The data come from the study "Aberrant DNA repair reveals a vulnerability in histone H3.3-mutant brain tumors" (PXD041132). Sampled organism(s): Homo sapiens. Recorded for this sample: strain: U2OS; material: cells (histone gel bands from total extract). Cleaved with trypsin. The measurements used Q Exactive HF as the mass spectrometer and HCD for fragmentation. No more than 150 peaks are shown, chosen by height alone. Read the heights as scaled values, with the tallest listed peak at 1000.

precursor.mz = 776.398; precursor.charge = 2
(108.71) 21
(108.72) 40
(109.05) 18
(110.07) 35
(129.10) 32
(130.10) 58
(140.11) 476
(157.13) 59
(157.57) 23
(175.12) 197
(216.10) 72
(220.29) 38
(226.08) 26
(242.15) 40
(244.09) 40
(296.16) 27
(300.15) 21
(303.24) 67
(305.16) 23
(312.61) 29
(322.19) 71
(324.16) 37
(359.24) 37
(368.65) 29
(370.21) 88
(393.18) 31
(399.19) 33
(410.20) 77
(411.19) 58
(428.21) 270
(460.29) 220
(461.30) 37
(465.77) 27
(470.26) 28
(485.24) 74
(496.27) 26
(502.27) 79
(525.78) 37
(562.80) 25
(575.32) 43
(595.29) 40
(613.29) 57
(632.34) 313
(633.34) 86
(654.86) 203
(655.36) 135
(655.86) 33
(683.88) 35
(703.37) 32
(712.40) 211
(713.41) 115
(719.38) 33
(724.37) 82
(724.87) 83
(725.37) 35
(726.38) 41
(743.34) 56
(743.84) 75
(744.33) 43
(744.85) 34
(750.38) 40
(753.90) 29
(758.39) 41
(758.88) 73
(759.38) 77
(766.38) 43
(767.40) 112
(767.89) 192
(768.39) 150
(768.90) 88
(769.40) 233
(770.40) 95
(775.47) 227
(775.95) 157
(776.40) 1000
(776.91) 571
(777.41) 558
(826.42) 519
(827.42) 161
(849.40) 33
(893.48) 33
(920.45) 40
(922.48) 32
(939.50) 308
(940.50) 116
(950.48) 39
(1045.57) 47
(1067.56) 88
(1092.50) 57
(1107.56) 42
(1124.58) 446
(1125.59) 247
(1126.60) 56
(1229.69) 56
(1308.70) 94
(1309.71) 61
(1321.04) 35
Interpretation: NEK(+56.03)GQLGHGDTK(+56.03)R
Confidence in the match: 90%
Formula: C64H106N22O23
Calculated mass: 1550.7801 Da
Share of listed intensity explained: 70%
Source protein: Protein RCC2 (RCC2, Q9P258)
Order not shown by the fragments: none
Fragment assignments: 175.12: y1+; 359.24: y2+; 460.29: y3+; 575.32: y4+; 632.34: y5+; 769.40: y6+; 826.42: y7+; 939.50: y8+; 470.26: y8++; 1067.56: y9+; 1124.58: y10+; 562.80: y10++; 1308.70: y11+; 654.86: y11++; 719.38: y12++; 244.09: b2+; 428.21: b3+; 485.24: b4+; 613.29: b5+; 726.38: b6+; 920.45: b8+; 1092.50: b10+; 922.48: y8-NH3+; 1107.56: y10-NH3+; 226.08: b2-H2O+; 410.20: b3-H2O+; 411.19: b3-NH3+; 595.29: b5-H2O+; 766.38: b7-NH3+; 216.10: a2+; 767.40: precursor-H2O++; 767.89: precursor-NH3++; 776.40: precursor++; 242.15: int. K(+56.03)G; 370.21: int. K(+56.03)GQ; 110.07: Imm-H; 461.30: y3+ isotope; 633.34: y5+ isotope; 655.36: y11++ isotope; 655.86: y11++ 2nd isotope; 768.39: precursor-NH3++ isotope; 770.40: y6+ isotope; 776.91: precursor++ isotope; 777.41: precursor++ 2nd isotope; 827.42: y7+ isotope; 1125.59: y10+ isotope; 1126.60: y10+ 2nd isotope; 1309.71: y11+ isotope